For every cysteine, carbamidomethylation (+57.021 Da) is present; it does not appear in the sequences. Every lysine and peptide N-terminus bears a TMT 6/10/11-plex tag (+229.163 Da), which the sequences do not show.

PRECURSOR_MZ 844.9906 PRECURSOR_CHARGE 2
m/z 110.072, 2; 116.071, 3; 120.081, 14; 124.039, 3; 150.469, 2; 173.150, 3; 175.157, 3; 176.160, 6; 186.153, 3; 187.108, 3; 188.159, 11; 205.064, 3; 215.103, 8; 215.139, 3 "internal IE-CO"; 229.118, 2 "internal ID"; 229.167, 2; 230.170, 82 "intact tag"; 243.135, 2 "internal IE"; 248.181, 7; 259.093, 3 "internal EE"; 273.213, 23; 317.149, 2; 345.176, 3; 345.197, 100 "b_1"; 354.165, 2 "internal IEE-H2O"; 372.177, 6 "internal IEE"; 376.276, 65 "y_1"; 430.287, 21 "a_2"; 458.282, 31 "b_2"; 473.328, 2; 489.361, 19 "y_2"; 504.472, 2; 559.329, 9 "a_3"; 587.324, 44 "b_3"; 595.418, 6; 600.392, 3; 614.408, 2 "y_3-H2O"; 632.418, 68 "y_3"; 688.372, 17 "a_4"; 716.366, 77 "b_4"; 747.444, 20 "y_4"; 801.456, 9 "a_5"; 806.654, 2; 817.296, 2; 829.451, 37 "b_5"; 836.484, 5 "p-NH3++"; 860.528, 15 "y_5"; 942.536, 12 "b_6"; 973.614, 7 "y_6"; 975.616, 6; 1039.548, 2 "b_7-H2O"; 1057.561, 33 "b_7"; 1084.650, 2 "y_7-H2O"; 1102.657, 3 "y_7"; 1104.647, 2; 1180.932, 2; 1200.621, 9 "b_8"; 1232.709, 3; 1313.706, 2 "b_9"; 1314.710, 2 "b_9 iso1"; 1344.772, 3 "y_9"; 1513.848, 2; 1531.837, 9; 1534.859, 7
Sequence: DIEEIIDE(me)LK, high
Modifications: methylation on E8
Formula: C70[13C]8H131N13[15N]2O25
Mass error: +1.0 ppm
Explained intensity: 83%
Cleavages seen: 9 of 9
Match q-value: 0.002
Protein match: NADH dehydrogenase [ubiquinone] flavoprotein 2, mitochondrial (Ndufv2, Q9D6J6)
Location: 199-208
Stretches of unproven order: none

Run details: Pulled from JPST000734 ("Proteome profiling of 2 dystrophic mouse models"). The sample comes from Mus musculus. Sample details: strain: C57BL/6 background; material: tibialis anterior muscle; health: mixed: healthy and Duchenne muscular dystrophy models; multiplexed genotypes: wild type, mdx, mdx52 (3 mice each); fraction: IEF fraction 10. Cleavage enzyme: trypsin. Spectra were recorded on Q Exactive using HCD fragmentation.